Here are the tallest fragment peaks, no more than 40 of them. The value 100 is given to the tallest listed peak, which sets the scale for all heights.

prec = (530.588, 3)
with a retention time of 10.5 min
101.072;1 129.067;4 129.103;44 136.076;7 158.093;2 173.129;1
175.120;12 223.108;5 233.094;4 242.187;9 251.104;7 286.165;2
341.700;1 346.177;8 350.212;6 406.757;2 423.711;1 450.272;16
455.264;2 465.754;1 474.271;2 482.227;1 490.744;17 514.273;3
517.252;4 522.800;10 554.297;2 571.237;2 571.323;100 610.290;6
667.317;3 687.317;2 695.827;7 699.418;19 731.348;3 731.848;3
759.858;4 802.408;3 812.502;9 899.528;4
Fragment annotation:
175.120 y1 +R
517.252 y9(2+)
610.290 y10(2+) +W
667.317 y11(2+) +N
695.827 y12(2+) +G
731.348 y13(2+) +A
759.858 y14(2+) +G
129.067 b2 +AG
158.093 y1-NH3
687.317 y12-NH3(2+)
101.072 a2
731.848 y13(2+) iso1
First choice: AGAGNWNMNGTQGRR
Probability: 90%
Runners-up: -
Molecular formula: C63H100N26O21S
Monoisotopic mass: 1588.7277 Da
Share of listed intensity explained: 15%
Cleavages seen: 7 of 14
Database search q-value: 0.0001
Species: Acididesulfobacillus acetoxydans
Precursor neutral mass: 1588.742 Da
Order taken from the database: N7-R14

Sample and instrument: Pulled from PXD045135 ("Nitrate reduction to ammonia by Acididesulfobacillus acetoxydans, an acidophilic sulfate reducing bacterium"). Material from Acididesulfobacillus acetoxydans was analysed. Recorded for this sample: strain: DSM 29876; material: cells; medium: anoxic basal medium with glycerol and yeast extract; time: mid-exponential phase; treatment: sulfate as electron acceptor (20 mM sulfate). Proteins were subjected to digestion with trypsin. The mass spectrometer used was Orbitrap Exploris 480, with HCD as the fragmentation method.